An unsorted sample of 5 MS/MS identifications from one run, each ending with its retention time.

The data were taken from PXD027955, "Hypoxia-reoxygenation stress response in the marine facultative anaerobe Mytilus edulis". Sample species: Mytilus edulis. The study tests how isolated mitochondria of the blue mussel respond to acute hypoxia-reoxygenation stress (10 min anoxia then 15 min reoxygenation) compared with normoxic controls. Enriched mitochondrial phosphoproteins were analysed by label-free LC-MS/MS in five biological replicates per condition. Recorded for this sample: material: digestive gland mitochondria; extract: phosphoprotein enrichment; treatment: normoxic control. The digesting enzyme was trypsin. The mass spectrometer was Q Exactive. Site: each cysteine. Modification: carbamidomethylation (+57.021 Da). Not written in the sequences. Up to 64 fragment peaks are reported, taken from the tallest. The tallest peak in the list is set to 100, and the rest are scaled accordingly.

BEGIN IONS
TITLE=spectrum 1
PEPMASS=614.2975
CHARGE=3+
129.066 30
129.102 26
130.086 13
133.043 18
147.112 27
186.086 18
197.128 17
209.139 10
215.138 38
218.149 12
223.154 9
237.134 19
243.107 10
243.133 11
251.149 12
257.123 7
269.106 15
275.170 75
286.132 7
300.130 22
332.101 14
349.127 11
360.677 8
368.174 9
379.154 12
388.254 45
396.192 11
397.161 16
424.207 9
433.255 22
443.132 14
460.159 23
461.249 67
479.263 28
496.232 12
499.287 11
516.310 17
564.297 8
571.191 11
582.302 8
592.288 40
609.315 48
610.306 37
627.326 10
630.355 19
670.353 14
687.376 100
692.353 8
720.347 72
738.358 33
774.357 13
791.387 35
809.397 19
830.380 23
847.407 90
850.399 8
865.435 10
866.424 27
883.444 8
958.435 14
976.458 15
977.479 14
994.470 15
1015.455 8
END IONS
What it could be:
1. EIVHMQAGQCGNQIGAK (confidence 0.99)
Fragment matches: 129.066 internal-AG, 129.102 y1-H2O, 130.086 y1-NH3, 133.043 immonium C(cam), 147.112 y1, 186.086 internal-GQ, 209.139 internal-VH-CO, 215.138 a2, 218.149 y2, 237.134 internal-VH, 243.107 internal-NQ, 243.133 b2, 257.123 internal-QAG, 269.106 internal-HM, 275.170 y3, 300.130 internal-GNQ, 332.101 internal-CGN, 360.677 b6-H2O^2, 368.174 internal-VHM, 388.254 y4, 396.192 b7-H2O^2, 424.207 y8^2, 460.159 internal-QCGN, 461.249 b4-H2O, 479.263 b4, 496.232 internal-VHMQ, 499.287 y5-NH3, 516.310 y5, 582.302 a5, 592.288 b5-H2O, 610.306 b5, 630.355 y6, 670.353 y7-NH3, 687.376 y7, 720.347 b6-H2O, 738.358 b6, 791.387 b7-H2O, 809.397 b7, 830.380 y8-NH3, 847.407 y8, 866.424 b8, 958.435 y9-NH3, 976.458 b9-H2O, 994.470 b9, 1015.455 y10-NH3
RT: 48.6 min

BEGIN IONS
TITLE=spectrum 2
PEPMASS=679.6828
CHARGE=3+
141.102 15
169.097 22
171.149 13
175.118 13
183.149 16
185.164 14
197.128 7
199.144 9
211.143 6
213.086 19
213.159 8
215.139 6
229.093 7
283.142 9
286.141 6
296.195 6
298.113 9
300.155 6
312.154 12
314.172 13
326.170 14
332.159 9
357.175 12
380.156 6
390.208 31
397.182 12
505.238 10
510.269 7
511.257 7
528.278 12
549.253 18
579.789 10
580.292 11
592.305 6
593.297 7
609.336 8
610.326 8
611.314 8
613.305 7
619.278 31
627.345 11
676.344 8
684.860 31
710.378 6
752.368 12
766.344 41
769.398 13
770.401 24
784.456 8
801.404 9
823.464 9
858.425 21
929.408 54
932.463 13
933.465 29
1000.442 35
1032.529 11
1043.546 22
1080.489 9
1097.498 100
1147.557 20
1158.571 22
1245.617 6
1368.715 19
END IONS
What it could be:
1. LVNNSVITVPAYFNDSQR (confidence 0.99)
Fragment matches: 141.102 internal-PA-CO, 169.097 internal-PA, 175.118 y1, 185.164 a2, 197.128 internal-VP, 213.159 b2, 215.139 internal-IT, 229.093 internal-NN, 332.159 internal-PAY, 390.208 y3, 505.238 y4, 510.269 b5-H2O, 528.278 b5, 549.253 y9^2, 609.336 b6-H2O, 619.278 y5, 627.345 b6, 766.344 y6, 823.464 b8-H2O, 929.408 y7, 1000.442 y8, 1097.498 y9
RT: 102.1 min

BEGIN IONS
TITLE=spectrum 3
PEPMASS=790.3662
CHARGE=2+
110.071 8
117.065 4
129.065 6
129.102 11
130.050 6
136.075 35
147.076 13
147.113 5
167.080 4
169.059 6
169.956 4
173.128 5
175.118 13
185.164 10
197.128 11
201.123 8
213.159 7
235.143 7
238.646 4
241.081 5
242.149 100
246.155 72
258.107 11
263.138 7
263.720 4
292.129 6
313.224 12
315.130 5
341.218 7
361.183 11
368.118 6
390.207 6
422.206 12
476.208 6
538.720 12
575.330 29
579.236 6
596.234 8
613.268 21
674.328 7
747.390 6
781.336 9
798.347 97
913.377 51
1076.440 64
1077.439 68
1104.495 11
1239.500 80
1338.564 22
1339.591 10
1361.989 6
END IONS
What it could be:
1. GALVYYDGQHDDAR (confidence 0.90)
Fragment matches: 110.071 immonium H, 129.065 b2, 136.075 immonium Y, 175.118 y1, 185.164 internal-LV-CO, 213.159 internal-LV, 235.143 internal-VY-CO, 242.149 b3, 246.155 y2, 263.138 internal-VY, 313.224 a4, 341.218 b4, 361.183 y3, 368.118 internal-HDD, 476.208 y4, 538.720 y9^2, 596.234 y5-NH3, 613.268 y5, 798.347 y7, 913.377 y8, 1076.440 y9, 1077.439 y9 isotope, 1104.495 b10, 1239.500 y10, 1338.564 y11
RT: 55.8 min

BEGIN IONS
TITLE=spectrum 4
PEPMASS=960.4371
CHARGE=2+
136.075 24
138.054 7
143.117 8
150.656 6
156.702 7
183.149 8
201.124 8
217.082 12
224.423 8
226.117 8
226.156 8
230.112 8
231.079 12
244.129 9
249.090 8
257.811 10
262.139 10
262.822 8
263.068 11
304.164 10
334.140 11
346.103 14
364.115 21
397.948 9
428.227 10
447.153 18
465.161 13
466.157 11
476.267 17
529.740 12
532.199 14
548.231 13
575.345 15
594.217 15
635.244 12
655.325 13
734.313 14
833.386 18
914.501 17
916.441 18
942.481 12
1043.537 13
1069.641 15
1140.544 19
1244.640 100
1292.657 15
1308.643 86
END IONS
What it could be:
1. TDM[Oxidation]TFPAGFM[Oxidation]DVVTIDK (confidence 0.90)
Fragment matches: 217.082 b2, 226.117 internal-PAG, 244.129 y2-H2O, 262.139 y2, 346.103 b3-H2O, 364.115 b3, 447.153 b4-H2O, 465.161 b4, 476.267 y4, 548.231 b5-CH4SO, 575.345 y5, 594.217 b5-H2O, 635.244 internal-PAGFM[Oxidation]D, 1140.544 y10, 1244.640 y12-CH4SO, 1308.643 y12
RT: 114.5 min

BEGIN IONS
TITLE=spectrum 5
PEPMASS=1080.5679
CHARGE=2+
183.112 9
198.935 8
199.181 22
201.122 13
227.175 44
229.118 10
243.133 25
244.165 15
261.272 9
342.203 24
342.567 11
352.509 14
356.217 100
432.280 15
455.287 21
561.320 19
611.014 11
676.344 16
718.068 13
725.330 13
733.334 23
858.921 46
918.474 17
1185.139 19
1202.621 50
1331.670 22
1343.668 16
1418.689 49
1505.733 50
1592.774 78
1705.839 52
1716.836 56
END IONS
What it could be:
1. ILEVLSSSEGNILEDETAIK (confidence 0.99)
Fragment matches: 183.112 internal-LS-H2O, 199.181 a2, 201.122 internal-LS, 227.175 b2, 229.118 internal-EV, 243.133 internal-LE, 342.203 internal-LEV, 356.217 b3, 432.280 y4, 455.287 b4, 561.320 y5, 676.344 y6, 918.474 y8, 1202.621 y11, 1331.670 y12, 1418.689 y13, 1505.733 y14, 1592.774 y15, 1705.839 y16
RT: 125.0 min